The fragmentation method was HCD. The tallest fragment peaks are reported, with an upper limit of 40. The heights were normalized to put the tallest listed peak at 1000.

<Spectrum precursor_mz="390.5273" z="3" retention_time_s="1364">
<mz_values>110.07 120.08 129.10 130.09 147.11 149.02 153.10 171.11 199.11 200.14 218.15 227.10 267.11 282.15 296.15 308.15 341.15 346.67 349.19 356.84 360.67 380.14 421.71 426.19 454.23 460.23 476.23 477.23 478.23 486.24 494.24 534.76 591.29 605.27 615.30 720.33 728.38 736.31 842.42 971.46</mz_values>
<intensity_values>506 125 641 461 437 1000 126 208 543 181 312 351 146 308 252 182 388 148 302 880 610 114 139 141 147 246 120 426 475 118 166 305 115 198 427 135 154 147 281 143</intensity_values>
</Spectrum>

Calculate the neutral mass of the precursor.
The expression (m/z − 1.00728) × 3 evaluates to 1168.560 Da.

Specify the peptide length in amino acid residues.
The peptide has 10 residues.

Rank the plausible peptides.
- TPENLHEMAK (99%)

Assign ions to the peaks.
110.07 is H immonium, 129.10 is y1-H2O, 130.09 is y1-NH3, 147.11 is y1, 171.11 is a2, 199.11 is b2, 200.14 is y2-H2O, 218.15 is y2, 227.10 is internal PE, 267.11 is internal HE, 308.15 is y5²⁺, 341.15 is internal PEN, 346.67 is b6²⁺, 349.19 is y3, 356.84 is y9³⁺, 421.71 is y7²⁺, 454.23 is internal PENL, 460.23 is y4-H2O, 477.23 is y8-H2O²⁺, 478.23 is y4, 486.24 is y8²⁺, 494.24 is internal ENLH, 534.76 is y9²⁺, 591.29 is internal PENLH, 615.30 is y5, 720.33 is internal PENLHE, 728.38 is y6, 842.42 is y7, 971.46 is y8